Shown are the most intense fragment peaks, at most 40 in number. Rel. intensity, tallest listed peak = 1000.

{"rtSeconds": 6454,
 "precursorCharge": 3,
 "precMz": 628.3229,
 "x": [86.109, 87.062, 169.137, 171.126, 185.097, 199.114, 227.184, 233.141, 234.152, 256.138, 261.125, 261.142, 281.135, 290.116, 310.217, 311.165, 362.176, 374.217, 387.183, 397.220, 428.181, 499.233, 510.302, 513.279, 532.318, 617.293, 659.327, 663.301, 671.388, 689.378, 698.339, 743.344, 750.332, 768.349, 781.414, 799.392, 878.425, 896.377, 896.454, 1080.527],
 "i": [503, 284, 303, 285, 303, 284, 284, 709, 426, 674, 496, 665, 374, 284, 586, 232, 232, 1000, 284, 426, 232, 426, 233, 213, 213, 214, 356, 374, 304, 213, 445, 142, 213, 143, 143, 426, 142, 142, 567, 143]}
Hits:
  M[+15.9949]LILTTPSNPTGMLYSK [low]
  M[+15.9949]LILTTPSNPTGMIYSK [low]
Measured neutral mass: 1881.947 Da
Interpreted peaks (first sequence):
m/z 234.152: y2
m/z 397.220: y3
m/z 199.114: y3²⁺
m/z 510.302: y4
m/z 698.339: y6
m/z 799.392: y7
m/z 896.454: y8
m/z 261.125: b2
m/z 374.217: b3
m/z 689.378: b6
m/z 781.414: y7-H2O
m/z 878.425: y8-H2O
m/z 1080.527: y10-NH3
m/z 310.217: b3-CH4SO
m/z 671.388: b6-H2O
m/z 233.141: a2
m/z 185.097: internal PS
m/z 290.116: internal TGM

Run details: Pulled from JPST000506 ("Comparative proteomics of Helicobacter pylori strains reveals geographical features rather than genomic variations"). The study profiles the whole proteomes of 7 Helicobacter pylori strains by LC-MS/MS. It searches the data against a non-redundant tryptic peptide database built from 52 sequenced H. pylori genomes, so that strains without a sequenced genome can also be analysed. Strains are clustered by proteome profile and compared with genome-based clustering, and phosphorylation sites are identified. The sample: organism: Helicobacter pylori. Digestion enzyme: trypsin.